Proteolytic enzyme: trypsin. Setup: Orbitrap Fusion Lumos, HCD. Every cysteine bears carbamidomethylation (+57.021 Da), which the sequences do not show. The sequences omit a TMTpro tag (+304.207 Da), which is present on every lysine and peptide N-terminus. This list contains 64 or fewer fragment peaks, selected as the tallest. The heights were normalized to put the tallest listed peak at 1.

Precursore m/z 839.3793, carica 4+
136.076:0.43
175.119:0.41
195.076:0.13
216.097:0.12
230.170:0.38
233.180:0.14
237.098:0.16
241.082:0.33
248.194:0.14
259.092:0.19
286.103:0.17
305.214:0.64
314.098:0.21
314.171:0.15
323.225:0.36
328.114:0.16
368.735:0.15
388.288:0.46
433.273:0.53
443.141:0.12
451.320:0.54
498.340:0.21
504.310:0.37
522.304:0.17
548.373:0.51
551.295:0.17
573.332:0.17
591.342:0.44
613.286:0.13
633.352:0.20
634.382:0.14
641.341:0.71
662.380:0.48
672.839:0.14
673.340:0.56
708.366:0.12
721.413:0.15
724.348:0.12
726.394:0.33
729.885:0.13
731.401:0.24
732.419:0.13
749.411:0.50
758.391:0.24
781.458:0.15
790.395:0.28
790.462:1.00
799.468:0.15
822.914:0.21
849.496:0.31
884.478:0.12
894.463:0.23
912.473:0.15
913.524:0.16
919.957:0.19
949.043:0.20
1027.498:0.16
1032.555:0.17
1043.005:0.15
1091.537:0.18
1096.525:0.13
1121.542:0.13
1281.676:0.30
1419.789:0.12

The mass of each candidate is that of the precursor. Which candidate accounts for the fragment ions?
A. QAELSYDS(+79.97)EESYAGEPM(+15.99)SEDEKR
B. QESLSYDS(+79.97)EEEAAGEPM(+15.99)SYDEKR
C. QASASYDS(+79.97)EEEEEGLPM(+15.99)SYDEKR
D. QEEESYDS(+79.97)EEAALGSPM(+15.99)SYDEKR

Answer: C
b and y ions matched to peaks: 5 for A, 5 for B, 14 for C and 5 for D.

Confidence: 99%
Peak identities: 136.08 is Imm-Y, 175.12 is y1, 305.21 is tag ion, 368.74 is y3++, 433.27 is b1, 504.31 is b2, 551.30 is y6++, 573.33 is b3-H2O, 591.34 is b3, 634.38 is a4, 641.34 is y8-CH4SO++, 662.38 is b4, 673.34 is y8++, 721.41 is a5, 726.39 is y10-CH4SO++, 729.89 is y9++, 731.40 is b5-H2O, 749.41 is b5, 758.39 is y10++, 822.91 is y11++, 884.48 is a6, 894.46 is b6-H2O, 912.47 is b6, 1027.50 is b7, 1096.53 is b8-H3PO4, 1281.68 is y8-CH4SO